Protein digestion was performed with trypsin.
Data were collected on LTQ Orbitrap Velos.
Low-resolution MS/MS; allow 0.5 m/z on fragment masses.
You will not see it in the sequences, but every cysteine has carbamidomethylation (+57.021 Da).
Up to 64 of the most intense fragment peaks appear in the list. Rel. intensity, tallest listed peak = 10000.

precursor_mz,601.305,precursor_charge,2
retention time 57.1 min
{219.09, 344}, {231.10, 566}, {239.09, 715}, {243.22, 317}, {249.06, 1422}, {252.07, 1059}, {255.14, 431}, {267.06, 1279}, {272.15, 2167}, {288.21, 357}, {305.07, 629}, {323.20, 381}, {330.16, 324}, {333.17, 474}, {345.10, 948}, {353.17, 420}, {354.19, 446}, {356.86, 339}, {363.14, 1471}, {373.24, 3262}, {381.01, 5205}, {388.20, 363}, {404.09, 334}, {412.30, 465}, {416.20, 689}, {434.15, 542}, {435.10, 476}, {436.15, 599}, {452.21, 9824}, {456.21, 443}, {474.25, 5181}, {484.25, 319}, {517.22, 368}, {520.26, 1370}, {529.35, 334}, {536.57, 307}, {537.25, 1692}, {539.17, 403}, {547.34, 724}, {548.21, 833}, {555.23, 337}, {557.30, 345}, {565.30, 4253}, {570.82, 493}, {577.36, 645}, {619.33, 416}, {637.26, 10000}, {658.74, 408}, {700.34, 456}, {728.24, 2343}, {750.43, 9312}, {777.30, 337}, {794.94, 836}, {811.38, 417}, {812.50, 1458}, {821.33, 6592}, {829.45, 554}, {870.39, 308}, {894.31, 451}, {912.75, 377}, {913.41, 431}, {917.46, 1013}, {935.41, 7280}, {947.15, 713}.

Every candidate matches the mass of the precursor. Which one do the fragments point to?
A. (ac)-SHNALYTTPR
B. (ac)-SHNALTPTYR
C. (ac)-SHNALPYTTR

A

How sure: high, 99%
Peak identities:
239.09	a2+
249.06	b2-H2O+
255.14	y2-NH3+
267.06	b2+
272.15	y2+
353.17	a3+
363.14	b3-H2O+
373.24	y3+
381.01	b3+
434.15	b4-H2O+
452.21	b4+
456.21	y4-H2O+
474.25	y4+
537.25	a5+ or y9++
547.34	b5-H2O+
548.21	b5-NH3+
565.30	b5+
619.33	y5-H2O+
637.26	y5+
728.24	b6+
750.43	y6+
811.38	b7-H2O+
812.50	b7-NH3+
821.33	y7+
829.45	b7+
913.41	b8-NH3+
917.46	y8-H2O+
935.41	y8+